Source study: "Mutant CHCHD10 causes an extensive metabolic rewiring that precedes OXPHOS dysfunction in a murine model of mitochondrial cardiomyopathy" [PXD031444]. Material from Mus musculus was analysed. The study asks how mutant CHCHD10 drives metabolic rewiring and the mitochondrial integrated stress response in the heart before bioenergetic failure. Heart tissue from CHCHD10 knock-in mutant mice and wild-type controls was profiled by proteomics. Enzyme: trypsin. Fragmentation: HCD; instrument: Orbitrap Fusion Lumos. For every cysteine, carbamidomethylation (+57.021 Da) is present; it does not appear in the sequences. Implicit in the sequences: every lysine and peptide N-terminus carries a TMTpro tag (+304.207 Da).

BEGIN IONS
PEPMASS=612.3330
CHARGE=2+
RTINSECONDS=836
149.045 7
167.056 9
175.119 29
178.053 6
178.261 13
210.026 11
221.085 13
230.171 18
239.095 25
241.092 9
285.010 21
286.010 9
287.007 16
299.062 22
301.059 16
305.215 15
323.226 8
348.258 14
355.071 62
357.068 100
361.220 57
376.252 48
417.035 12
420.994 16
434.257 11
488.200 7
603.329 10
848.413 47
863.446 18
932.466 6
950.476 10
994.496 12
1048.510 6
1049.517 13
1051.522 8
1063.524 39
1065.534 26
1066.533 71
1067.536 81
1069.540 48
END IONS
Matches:
#1 APSTSDSVR 99%
PTMs: only the fixed ones; Chemical formula: C44[13C]7H87N13[15N]2O19; Calculated monoisotopic mass: 1222.6478 Da; Protein: Transcription elongation factor A protein 1 (Tcea1, P10711); Location: 133-141
Annotation: 361.220 y(3); 376.252 b(1); 848.413 y(8); 175.119 y(1); 863.446 b(6); 305.215 tag ion; 348.258 a(1); 603.329 parent-H2O++; 950.476 b(7); 488.200 internal-PSTSD; 932.466 b(7)-H2O